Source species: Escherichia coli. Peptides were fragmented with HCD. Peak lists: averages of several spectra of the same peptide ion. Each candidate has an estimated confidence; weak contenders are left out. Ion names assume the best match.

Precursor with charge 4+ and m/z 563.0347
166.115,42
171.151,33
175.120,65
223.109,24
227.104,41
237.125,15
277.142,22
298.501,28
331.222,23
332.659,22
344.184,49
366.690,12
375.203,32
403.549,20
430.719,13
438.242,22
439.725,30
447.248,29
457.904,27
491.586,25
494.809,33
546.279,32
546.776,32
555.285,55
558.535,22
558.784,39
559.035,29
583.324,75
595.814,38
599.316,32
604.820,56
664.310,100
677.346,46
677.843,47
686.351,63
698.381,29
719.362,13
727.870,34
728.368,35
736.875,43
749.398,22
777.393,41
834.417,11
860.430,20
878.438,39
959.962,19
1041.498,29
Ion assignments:
mz,ion
175.120,y1 +R
331.222,y2 +R
166.115,y2^2
447.248,y7^2
298.501,y7^3
555.285,y9^2 +TD
604.820,y10^2 +V
403.549,y10^3
686.351,y11^2 +Y
457.904,y11^3
736.875,y12^2 +T
491.586,y12^3
664.310,b5
332.659,b5^2
777.393,b6 +I
878.438,b7 +T
439.725,b7^2
1041.498,b8 +Y
959.962,b16^2
438.242,y7-H2O^2
546.279,y9-H2O^2
546.776,y9-NH3^2
595.814,y10-H2O^2
677.346,y11-H2O^2
677.843,y11-NH3^2
727.870,y12-H2O^2
728.368,y12-NH3^2
860.430,b7-H2O
430.719,b7-H2O^2
223.109,a2
749.398,a6
558.535,prec-H2O^4
558.784,prec-NH3^4
559.035,prec-NH3^4 isotope
Candidate: SYREQITYVTDRPGHDRR (confidence 0.99)
Formula: C95H149N33O31
Theoretical neutral mass: 2248.1097 Da
Residues whose order the peaks leave open: S1-Q5, T10-D11, R12-D16